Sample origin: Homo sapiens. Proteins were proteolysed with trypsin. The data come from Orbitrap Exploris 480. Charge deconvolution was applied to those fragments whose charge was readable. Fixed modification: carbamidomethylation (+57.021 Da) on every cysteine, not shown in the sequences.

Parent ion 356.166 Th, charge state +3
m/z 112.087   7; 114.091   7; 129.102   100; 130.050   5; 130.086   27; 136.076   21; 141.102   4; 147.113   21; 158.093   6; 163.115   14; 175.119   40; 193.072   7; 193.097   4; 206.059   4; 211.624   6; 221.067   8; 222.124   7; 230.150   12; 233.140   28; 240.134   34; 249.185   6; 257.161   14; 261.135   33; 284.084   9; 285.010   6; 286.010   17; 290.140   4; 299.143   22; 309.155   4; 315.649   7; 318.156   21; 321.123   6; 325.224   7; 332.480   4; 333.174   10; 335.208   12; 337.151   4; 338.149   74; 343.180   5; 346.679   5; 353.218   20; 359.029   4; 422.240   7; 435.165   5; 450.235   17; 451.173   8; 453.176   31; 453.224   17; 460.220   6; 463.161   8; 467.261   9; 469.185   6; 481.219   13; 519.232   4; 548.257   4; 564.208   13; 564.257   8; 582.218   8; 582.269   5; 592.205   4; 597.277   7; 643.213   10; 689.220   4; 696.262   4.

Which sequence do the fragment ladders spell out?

A neutral mass of 1065.476 Da follows from the precursor at m/z 356.166 with charge 3+.

Start at 19.018 (water plus a proton) and follow the y series from the C-terminus:
y1 175.119: +156.101 = R
y2 338.149: +163.030 = M(+31.99)
y3 453.176: +115.027 = D
y4 582.218: +129.042 = E
y5 696.262: +114.044 = N
Between the last y ion and the whole peptide (MH+): 370.22 = a stretch that the mass alone does not identify

Together the steps give [370.22]NEDM[Dioxidation]R, with each open stretch written as its mass.

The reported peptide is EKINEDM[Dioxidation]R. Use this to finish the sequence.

- EKI: calculated 370.222, observed 370.22
Total: 1065.476 Da calculated, 1065.476 Da from the precursor.

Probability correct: 90%
Annotated peaks: 175.119: y(1), 338.149: y(2), 453.176: y(3), 582.218: y(4), 696.262: y(5), 158.093: y(1)-NH3, 321.123: y(2)-NH3, 435.165: y(3)-H2O, 564.208: y(4)-H2O, 460.220: y(7)-H2O 2+, 240.134: b(2)-H2O, 353.218: b(3)-H2O, 467.261: b(4)-H2O, 230.150: a(2), 112.087: immonium R-NH3